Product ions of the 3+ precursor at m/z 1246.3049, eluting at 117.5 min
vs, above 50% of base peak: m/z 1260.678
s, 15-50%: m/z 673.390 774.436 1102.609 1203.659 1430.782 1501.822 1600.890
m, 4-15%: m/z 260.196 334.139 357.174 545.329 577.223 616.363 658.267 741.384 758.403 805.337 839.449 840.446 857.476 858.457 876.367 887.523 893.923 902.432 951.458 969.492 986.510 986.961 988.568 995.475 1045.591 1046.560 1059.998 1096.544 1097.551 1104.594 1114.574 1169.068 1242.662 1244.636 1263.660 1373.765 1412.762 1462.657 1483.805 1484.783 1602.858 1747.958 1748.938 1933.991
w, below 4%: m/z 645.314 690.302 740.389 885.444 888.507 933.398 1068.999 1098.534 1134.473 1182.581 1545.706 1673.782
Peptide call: QTTGKEIVEQFGEDQLDAFVAGIGTGGTITGAGEVLK
Confidence in the match: secure
Modifications: none; Formula: C163H262N42O58; Calculated mass: 3735.8843 Da; Error: +2.3 ppm; Protein: Cysteine synthase (BATR1942_18975, A0ABN3ZKM5); Residues: 156-192; Protein's organism: Bacillus atrophaeus; Order not fixed by the main ion series: Q1-E6, F11-L16, D17-A18, G33-V35, L36-K37
Peak labels: y2+ at 260.196 | internal-FGE at 334.139 | internal-VEQ at 357.174 | y5+ at 545.329 | y6+ at 616.363 | b6+ at 645.314 | y7+ at 673.390 | b7-H2O+ at 740.389 | b7-NH3+ at 741.384 | b7+ at 758.403 | y8+ at 774.436 | b8-NH3+ at 840.446 | b8+ at 857.476 | y9+ at 887.523 | b16-NH3++ at 893.923 | b16++ at 902.432 | b9-NH3+ at 969.492 | b9+ at 986.510 | b18-NH3++ at 986.961 | y10+ at 988.568 | b18++ at 995.475 | y11+ at 1045.591 | b19-H2O++ at 1059.998 | b19++ at 1068.999 | b10-NH3+ at 1097.551 | y12+ at 1102.609 | b10+ at 1114.574 | b22++ at 1182.581 | y13+ at 1203.659 | y14-H2O+ at 1242.662 | y14+ at 1260.678 | y15+ at 1373.765 | y16-H2O+ at 1412.762 | y16+ at 1430.782 | y17-H2O+ at 1483.805 | y17-NH3+ at 1484.783 | y17+ at 1501.822 | b14-NH3+ at 1545.706 | y18+ at 1600.890 | b15-NH3+ at 1673.782 | y19+ at 1747.958

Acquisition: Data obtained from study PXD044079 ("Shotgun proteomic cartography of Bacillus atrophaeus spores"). The sample is from Bacillus atrophaeus ATCC 9372. Sample details: strain: ATCC 9372; material: spores; extract: SDS-PAGE single band, trypsin digest. Digestion enzyme: trypsin. Instrument: Q Exactive HF.